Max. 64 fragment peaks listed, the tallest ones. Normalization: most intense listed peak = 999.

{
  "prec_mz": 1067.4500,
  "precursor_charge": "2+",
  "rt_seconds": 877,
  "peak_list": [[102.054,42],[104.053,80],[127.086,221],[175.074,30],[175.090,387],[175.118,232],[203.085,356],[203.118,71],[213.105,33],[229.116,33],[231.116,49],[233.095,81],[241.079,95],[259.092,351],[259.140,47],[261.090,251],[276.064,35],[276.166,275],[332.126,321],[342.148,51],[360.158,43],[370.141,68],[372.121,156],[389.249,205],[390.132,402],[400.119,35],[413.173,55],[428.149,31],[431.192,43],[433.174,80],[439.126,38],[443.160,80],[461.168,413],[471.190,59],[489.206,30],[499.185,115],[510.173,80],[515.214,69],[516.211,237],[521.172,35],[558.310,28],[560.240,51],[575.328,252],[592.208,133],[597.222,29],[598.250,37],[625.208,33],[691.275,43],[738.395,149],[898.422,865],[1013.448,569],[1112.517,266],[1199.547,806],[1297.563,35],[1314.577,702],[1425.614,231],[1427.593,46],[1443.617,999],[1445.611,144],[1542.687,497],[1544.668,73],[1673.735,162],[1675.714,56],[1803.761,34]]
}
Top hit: AMEEMVEDSVDC(+57.02)YWITR (prob. 99%)
Modifications: carbamidomethylation on C12; Calculated mass: 2132.8853 Da; Precursor error: +0.1 ppm; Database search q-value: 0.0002
Peak annotations: E immonium = 102.05; M immonium = 104.05; a2 = 175.09; y1 = 175.12; b2 = 203.09; int VE = 229.12; int MV = 231.12; int ME-CO = 233.10; int EE = 259.09; y2-NH3 = 259.14; int ME = 261.09; int DC(+57.02) = 276.06; y2 = 276.17; b3 = 332.13; int EMV-H2O = 342.15; int EMV = 360.16; int MEE-H2O = 372.12; y3 = 389.25; int MEE = 390.13; a4 = 433.17; int DC(+57.02)Y = 439.13; b4-H2O = 443.16; b4 = 461.17; int MEEM = 521.17; y4 = 575.33; b5 = 592.21; int DC(+57.02)YW = 625.21; b6 = 691.28; y5 = 738.40; y6 = 898.42; y7 = 1013.45; y8 = 1112.52; y9 = 1199.55; y10 = 1314.58; y11-H2O = 1425.61; y11 = 1443.62; y12 = 1542.69; y13 = 1673.74

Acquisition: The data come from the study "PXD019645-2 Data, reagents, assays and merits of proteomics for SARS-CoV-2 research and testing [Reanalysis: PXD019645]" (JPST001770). Proteins were proteolysed with trypsin. Analysis was carried out on Orbitrap Fusion Lumos.